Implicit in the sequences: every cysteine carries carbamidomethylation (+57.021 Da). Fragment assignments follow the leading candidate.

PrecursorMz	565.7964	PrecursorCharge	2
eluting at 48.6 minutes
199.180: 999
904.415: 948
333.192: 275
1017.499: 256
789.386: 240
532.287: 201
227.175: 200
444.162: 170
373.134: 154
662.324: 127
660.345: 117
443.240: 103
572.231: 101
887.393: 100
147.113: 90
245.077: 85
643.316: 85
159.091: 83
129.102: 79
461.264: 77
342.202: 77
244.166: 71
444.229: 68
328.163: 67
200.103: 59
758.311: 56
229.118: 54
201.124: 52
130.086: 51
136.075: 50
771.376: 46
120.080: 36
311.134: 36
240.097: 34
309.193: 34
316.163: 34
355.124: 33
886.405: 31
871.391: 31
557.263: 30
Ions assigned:
147.113	y1 +K
333.192	y2 +W
532.287	y4 +AQ
660.345	y5 +Q
789.386	y6 +E
904.415	y7 +D
1017.499	y8 +L
227.175	b2 +LL
342.202	b3 +D
129.102	y1-H2O
130.086	y1-NH3
316.163	y2-NH3
443.240	y3-H2O
643.316	y5-NH3
771.376	y6-H2O
886.405	y7-H2O
887.393	y7-NH3
199.180	a2
200.103	QA internal
201.124	LD-CO internal
229.118	LD internal
245.077	DE internal
328.163	QAQ internal
355.124	DEQ-H2O internal
373.134	DEQ internal
159.091	W immonium
Putative peptide: LLDEQAQWK
Assignment confidence: near certain
Mass error: +1.3 ppm | Bond coverage: 7 of 8 | Source protein: Intercellular adhesion molecule 2 (ICAM2, P13598) | Position in protein: 68-76 | Precursor neutral mass: 1129.578 Da

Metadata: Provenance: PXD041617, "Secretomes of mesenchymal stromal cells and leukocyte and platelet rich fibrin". Sample organism: Homo sapiens. Experimental condition: material: L-PRF conditioned medium; extract: conditioned medium, 3 kDa ultrafiltration. Cleaved with trypsin. The mass spectrometer used was LTQ Orbitrap Elite, with HCD as the fragmentation method.